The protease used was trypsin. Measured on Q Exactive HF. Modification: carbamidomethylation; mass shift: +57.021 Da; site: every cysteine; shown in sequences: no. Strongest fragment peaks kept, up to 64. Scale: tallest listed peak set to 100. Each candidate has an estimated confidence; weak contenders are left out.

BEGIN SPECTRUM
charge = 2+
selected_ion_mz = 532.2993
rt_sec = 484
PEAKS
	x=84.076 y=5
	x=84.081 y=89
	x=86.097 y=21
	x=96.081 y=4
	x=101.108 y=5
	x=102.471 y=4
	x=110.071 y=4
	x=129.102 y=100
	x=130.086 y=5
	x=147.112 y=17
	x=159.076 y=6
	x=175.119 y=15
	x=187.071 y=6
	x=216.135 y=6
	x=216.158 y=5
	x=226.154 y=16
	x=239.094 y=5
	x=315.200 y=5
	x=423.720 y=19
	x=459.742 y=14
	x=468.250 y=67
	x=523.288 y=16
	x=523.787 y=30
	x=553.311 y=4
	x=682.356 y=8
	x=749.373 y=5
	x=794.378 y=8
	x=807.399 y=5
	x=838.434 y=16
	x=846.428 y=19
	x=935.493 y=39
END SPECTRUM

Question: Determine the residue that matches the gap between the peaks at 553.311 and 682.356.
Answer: Gap: 129.045 | Match: glutamate (E) | Residue mass: 129.043

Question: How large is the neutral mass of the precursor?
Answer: M = (m/z − 1.00728) × 2 = 1062.584 Da.

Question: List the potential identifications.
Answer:
1. KPGVESYRK - confident, 99%

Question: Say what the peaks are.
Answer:
mz,ion
147.112,y1
553.311,y4
682.356,y5
838.434,y7
935.493,y8
468.250,y8++
226.154,b2
129.102,y1-H2O
130.086,y1-NH3
459.742,y8-NH3++
101.108,a1
523.288,prec-H2O++
523.787,prec-NH3++
84.081,immonium K-NH3

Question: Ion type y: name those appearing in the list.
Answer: y1, y4, y5, y7 and y8.